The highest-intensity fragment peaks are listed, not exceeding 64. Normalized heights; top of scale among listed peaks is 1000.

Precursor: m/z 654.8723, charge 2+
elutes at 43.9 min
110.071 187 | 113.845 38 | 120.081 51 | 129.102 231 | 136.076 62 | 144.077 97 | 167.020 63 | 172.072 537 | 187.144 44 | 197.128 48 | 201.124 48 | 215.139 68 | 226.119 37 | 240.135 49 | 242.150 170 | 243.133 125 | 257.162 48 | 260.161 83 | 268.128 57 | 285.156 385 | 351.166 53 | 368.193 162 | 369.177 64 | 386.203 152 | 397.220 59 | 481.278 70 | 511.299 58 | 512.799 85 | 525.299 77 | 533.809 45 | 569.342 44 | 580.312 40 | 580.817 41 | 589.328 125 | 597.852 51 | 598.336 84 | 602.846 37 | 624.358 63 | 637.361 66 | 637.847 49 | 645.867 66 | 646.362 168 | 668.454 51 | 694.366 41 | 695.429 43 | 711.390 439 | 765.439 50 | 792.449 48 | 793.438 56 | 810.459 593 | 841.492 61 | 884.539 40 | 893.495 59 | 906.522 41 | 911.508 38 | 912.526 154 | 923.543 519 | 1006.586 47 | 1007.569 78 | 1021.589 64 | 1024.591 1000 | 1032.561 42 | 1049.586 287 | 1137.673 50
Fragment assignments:
- y2 +QL, 260.161
- y3 +H, 397.220
- y5 +RA, 624.358
- y6 +S, 711.390
- y7 +V, 810.459
- y8 +L, 923.543
- y9 +T, 1024.591
- y9++, 512.799
- y10 +L, 1137.673
- y10++, 569.342
- y11++ +G, 597.852
- b2 +NG, 172.072
- b3 +L, 285.156
- b4 +T, 386.203
- b8, 841.492
- b9 +A, 912.526
- b10 +H, 1049.586
- b10++, 525.299
- b11++ +Q, 589.328
- y2-H2O, 242.150
- y2-NH3, 243.133
- y6-NH3, 694.366
- y7-H2O, 792.449
- y7-NH3, 793.438
- y8-NH3, 906.522
- y9-H2O, 1006.586
- y9-NH3, 1007.569
- b3-NH3, 268.128
- b4-H2O, 368.193
- b4-NH3, 369.177
- b5-H2O, 481.278
- b10-NH3, 1032.561
- b11-NH3++, 580.817
- a2, 144.077
- a3, 257.162
- a10, 1021.589
- parent-H2O++, 645.867
- parent-NH3++, 646.362
- int(LT-CO), 187.144
- int(LT-H2O), 197.128
- int(LT), 215.139
- imm(H), 110.071
Call: NGLTLVSRAHQL
Estimated probability: 0.99
Also possible: nothing close
Modifications: none
Precursor error: -0.7 ppm
Explained intensity: 84%
Backbone bonds with an ion: 11 of 11

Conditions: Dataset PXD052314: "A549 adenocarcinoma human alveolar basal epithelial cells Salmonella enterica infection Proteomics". The study's record names Escherichia coli and Homo sapiens. Recorded for this sample: strain: A549; material: cells. Keep in mind that nobody digested this sample with a protease before measuring it. How were the spectra acquired? On Orbitrap Exploris 480, using HCD.